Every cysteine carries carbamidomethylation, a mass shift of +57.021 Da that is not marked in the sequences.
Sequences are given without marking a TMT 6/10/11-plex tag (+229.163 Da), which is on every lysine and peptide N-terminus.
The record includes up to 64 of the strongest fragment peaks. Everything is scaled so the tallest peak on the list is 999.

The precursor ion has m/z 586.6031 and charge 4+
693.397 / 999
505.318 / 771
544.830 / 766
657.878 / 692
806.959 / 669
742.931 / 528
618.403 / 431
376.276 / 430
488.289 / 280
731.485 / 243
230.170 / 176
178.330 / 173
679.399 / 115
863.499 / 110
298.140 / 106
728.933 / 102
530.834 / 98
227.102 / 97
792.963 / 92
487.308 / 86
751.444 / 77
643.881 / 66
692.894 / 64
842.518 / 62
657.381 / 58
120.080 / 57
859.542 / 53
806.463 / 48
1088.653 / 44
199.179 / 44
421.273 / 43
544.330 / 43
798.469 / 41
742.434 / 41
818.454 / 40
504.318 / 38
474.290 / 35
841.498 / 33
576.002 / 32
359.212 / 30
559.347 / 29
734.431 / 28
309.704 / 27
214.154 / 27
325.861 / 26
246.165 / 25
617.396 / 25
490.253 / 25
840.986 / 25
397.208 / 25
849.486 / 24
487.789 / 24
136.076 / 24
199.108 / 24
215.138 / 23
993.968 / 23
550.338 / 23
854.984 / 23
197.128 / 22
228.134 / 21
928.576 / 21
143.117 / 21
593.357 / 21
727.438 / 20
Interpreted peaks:
ion	m/z
y1	376.28
y2	505.32
y3	618.40
y3^2	309.70
y4	731.49
y5	859.54
b1	359.21
b2	490.25
b4^2	488.29
b5	1088.65
b5^2	544.83
b6^2	593.36
b7^2	657.88
b8^2	693.40
b9^2	742.93
b10^2	806.96
b11^2	863.50
y2-H2O	487.31
y5-NH3	842.52
y5-H2O^2	421.27
b11-NH3^2	854.98
int(PE-CO)	199.11
int(PE)	227.10
int(VQ)	228.13
int(PEA)	298.14
int(PEAV)	397.21
cleaved tag	230.17
Potential peptides:
1) EMQKLPEAVQLIEK	99%
Modified residues: only the fixed ones
Calculated mass: 2342.3852 Da
Precursor mass error: -0.8 ppm
Backbone bonds with an ion: 12 of 13
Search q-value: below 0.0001
Source protein: Gamma-soluble NSF attachment protein (NAPG, Q99747)
Protein positions: 87-100
Measured neutral mass: 2342.383 Da
Residues whose order the peaks leave open: Q3-K4

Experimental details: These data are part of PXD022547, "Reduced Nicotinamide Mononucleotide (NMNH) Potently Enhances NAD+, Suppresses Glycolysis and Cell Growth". Biological source: Homo sapiens. Experimental condition: material: cultured cells. Digestion enzyme: trypsin. These are HCD spectra acquired on Orbitrap Fusion Lumos.